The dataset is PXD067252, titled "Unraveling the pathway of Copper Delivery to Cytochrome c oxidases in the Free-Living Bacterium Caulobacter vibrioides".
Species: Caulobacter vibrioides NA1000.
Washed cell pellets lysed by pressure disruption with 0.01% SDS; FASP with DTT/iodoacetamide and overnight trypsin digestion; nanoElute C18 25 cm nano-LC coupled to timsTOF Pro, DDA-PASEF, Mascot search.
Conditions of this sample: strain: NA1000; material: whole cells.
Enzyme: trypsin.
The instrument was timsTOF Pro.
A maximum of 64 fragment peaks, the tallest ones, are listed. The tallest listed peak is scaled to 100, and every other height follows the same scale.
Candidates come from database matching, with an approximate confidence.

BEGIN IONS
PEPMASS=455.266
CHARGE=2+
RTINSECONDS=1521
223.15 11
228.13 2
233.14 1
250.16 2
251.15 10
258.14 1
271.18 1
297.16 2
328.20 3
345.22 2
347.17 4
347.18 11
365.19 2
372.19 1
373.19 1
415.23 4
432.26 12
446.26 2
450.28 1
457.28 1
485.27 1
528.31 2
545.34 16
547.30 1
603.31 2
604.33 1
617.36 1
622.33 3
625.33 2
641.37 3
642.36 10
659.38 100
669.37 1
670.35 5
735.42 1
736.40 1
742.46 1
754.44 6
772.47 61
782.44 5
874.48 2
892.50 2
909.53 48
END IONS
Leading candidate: HLNLSGLR
How sure: high
Mods: none; Monoisotopic mass: 908.5192 Da; Cleavages seen: 7 of 7; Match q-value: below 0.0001; Neutral mass: 908.517 Da; Residues whose order the peaks leave open: none
Fragment annotation:
y3: 345.22
y4: 432.26
y5: 545.34
y6: 659.38
y7: 772.47
b2: 251.15
b3: 365.19
b6: 622.33
b7: 735.42
y2-NH3: 271.18
y3-NH3: 328.20
y4-NH3: 415.23
y5-NH3: 528.31
y6-H2O: 641.37
y6-NH3: 642.36
b2-H2O: 233.14
b3-H2O: 347.18
b5-H2O: 547.30
a2: 223.15
precursor-H2O(2+): 446.26
precursor: 909.53
LN internal: 228.13
LSG internal: 258.14
NLSG internal: 372.19